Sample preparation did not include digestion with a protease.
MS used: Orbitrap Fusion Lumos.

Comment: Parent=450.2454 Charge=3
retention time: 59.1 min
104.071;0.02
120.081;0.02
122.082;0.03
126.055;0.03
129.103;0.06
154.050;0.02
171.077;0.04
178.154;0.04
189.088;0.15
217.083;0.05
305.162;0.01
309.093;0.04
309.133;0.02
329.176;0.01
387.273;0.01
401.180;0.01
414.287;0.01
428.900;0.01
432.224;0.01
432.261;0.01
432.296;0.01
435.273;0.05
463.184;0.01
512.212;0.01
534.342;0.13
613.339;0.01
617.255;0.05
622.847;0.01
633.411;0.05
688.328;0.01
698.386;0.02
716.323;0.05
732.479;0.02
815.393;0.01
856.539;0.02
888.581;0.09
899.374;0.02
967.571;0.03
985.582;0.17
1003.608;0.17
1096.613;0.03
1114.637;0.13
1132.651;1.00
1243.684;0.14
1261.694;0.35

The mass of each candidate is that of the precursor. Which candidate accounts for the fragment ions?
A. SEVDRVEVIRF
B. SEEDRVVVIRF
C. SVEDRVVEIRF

Chosen: B (SEEDRVVVIRF). b and y ions matched to peaks: 6 for A, 13 for B and 2 for C.

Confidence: 99%
Marked peaks: imm(F) 120.08, a2 189.09, b2 217.08, y2-NH3 305.16, b5++ 309.13, int(EDR) 401.18, y3 435.27, y4 534.34, b5 617.26, y5 633.41, a6 688.33, b6 716.32, y6 732.48, b7 815.39, y7 888.58, y8 1003.61, y9-H2O 1114.64, y9 1132.65, y10-H2O 1243.68, y10 1261.69